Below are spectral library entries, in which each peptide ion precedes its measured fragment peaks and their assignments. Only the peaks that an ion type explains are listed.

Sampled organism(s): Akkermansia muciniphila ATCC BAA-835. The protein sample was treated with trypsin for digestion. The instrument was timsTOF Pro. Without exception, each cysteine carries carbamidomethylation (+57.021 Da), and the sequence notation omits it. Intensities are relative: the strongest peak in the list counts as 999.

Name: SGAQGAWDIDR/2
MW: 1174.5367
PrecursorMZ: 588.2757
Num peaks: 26
216.098 28 b3
257.124 31 internal GAQ
273.121 16 y2-17
290.146 51 y2
316.162 31 a4
327.130 12 b4-17
344.156 98 b4
384.150 45 b5-17
401.178 43 b5
403.229 90 y3
454.203 16 b6-18
455.188 30 b6-17
518.255 245 y4
630.295 14 a7
658.291 28 b7
704.334 462 y5
773.317 17 b8
775.371 241 y6
832.393 999 y7
942.434 165 y8-18
943.425 109 y8-17
960.452 260 y8
1014.461 61 y9-17
1031.487 74 y9
1088.511 29 y10
1175.542 206 p
Confidence: 99%